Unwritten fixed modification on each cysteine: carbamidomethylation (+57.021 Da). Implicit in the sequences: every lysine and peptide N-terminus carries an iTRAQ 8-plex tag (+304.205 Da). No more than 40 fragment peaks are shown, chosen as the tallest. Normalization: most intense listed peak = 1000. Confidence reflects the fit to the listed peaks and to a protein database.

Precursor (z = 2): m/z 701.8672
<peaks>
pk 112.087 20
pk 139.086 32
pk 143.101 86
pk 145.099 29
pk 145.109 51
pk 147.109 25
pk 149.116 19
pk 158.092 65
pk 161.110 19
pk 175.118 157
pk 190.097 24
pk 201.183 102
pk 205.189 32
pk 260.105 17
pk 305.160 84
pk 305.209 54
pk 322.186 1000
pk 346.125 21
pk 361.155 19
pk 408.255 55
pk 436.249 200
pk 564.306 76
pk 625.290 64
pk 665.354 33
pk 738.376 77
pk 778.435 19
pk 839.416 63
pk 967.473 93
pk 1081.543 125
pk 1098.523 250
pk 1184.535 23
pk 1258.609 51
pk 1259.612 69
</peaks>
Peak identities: 112.087 -> R-NH3 immonium, 158.092 -> y_1-NH3, 175.118 -> y_1, 305.160 -> y_2-NH3, 305.209 -> tag ion, 322.186 -> y_2, 408.255 -> a_1, 436.249 -> b_1, 564.306 -> b_2, 625.290 -> y_5, 665.354 -> b_3, 738.376 -> y_6, 778.435 -> b_4, 839.416 -> y_7, 967.473 -> y_8, 1081.543 -> b_7
Leading candidate: MQTITSDFR - 99%
Calculated mass: 1401.7229 Da | Share of listed intensity explained: 72% | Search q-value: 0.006 | Protein match: Integrin beta (ITGB1, A0A344UYH3) | Location: 167-175 | Organism: Ctenopharyngodon idella | Observed mass: 1401.720 Da | Termini: one end was not made by the enzyme

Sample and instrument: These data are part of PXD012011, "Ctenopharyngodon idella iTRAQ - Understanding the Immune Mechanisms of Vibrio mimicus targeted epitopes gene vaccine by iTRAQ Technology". Sampled organism(s): Ctenopharyngodon idella. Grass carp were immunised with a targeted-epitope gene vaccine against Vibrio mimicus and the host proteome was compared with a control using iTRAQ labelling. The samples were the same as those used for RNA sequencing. The digesting enzyme was trypsin. MS/MS acquired on Q Exactive.